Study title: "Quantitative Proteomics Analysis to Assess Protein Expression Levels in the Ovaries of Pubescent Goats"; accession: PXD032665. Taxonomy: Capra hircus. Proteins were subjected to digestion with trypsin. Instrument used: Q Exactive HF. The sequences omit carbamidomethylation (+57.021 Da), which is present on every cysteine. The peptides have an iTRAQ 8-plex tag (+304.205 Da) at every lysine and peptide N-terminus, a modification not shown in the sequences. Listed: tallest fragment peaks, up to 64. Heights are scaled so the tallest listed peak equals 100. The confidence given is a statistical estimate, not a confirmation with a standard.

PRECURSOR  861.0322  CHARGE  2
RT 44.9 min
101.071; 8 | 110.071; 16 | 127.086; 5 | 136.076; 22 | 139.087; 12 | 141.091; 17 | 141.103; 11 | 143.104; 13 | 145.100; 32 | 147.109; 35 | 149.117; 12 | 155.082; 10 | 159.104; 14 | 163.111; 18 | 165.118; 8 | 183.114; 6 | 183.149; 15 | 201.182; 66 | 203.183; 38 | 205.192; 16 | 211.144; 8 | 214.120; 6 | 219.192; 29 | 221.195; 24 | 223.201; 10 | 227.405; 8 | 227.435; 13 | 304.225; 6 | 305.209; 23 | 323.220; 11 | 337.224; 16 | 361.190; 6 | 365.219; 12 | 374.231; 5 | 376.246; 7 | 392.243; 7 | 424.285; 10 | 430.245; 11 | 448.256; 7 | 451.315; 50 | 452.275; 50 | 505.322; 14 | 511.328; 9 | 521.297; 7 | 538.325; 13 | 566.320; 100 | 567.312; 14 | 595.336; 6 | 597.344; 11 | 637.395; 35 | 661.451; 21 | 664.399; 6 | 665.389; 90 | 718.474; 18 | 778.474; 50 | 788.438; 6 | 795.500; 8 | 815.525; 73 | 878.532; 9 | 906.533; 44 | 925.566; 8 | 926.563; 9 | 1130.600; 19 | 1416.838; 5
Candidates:
- FNVIQPGPIK	99%
Chemical formula: C67[13C]14H133N19[15N]2O19; Monoisotopic mass: 1720.0497 Da; Bonds covered: 8 of 9; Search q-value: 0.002; Measured neutral mass: 1720.050 Da; Residues whose order the peaks leave open: P8-I9
Peak annotations:
- 101.07: imm. Q
- 127.09: int(PG-CO)
- 155.08: int(PG)
- 183.15: int(PI-CO)
- 211.14: int(PI)
- 214.12: int(NV)
- 305.21: intact tag
- 365.22: int(PGPI)
- 424.29: a1
- 451.32: y1
- 452.28: b1
- 538.33: a2
- 566.32: b2
- 637.40: a3
- 661.45: y3
- 665.39: b3
- 718.47: y4
- 778.47: b4
- 815.53: y5
- 878.53: a5
- 906.53: b5
- 926.56: y6-NH3